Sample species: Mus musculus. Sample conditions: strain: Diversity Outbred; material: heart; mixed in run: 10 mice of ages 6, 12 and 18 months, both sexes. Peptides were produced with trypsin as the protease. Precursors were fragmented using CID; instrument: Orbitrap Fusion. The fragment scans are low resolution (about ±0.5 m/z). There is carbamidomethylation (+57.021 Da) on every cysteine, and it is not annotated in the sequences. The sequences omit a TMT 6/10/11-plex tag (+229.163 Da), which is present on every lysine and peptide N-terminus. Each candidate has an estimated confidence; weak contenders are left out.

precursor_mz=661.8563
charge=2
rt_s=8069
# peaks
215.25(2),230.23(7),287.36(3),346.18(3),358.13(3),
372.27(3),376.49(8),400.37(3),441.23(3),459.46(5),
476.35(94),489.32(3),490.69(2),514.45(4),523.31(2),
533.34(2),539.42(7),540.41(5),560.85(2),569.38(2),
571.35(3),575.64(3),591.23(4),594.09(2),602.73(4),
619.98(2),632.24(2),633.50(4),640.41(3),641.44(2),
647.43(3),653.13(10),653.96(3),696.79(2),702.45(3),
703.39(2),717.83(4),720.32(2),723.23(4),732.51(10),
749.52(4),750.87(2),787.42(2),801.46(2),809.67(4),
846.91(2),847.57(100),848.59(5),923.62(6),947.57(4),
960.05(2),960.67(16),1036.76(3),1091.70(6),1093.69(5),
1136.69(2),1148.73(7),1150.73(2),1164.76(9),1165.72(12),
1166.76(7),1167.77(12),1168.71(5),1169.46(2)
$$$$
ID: GLNFADLMGR (secure)
Modified residues: only the fixed ones
Precursor error: -2.6 ppm
Explained intensity: 60%
Organism: Mus musculus
Neutral mass: 1321.698 Da
Peptide ends: one end was not made by the enzyme
Residues whose order the peaks leave open: F4-A5
Fragment assignments: 476.35: y4; 923.62: y8; 1036.76: y9; 287.36: b1; 400.37: b2; 514.45: b3; 732.51: b5; 847.57: b6; 960.67: b7; 1091.70: b8; 1148.73: b9; 215.25: y2-NH3; 346.18: y3-NH3; 633.50: a4; 653.13: precursor-H2O^2+; 848.59: b6 13C